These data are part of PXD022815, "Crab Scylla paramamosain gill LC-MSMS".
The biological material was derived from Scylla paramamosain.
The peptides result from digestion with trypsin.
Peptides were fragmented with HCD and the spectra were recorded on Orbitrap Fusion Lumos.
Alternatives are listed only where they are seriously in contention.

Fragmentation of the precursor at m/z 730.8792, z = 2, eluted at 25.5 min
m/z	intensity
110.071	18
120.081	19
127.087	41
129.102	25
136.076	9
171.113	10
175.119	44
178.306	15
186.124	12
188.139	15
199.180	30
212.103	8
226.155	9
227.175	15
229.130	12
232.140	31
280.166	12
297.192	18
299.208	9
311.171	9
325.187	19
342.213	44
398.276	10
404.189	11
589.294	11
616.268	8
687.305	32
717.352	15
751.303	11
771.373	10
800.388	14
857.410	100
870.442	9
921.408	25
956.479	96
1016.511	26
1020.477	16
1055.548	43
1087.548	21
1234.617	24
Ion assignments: y1 = 175.119, y3 = 404.189, y6 = 751.303, y8 = 921.408, y9 = 1020.477, b2 = 171.113, b3 = 342.213, y5-CH4SO = 616.268, y6-CH4SO = 687.305, y7-CH4SO = 800.388, y8-CH4SO = 857.410, y9-CH4SO = 956.479, y10-CH4SO = 1055.548, b3-NH3 = 325.187
Candidate sequences:
#1 IGK[+43.0058]VVGIAM[+15.9949]ENDR, probability 90%
PTMs: carbamylation on K3 and oxidation on M9
Molecular formula: C60H105N19O21S
Explained intensity: 52%
Backbone bonds with an ion: 7 of 12
Observed mass: 1459.744 Da
Order not shown by the fragments: I1-G2, G6-I7, A8-E10, N11-D12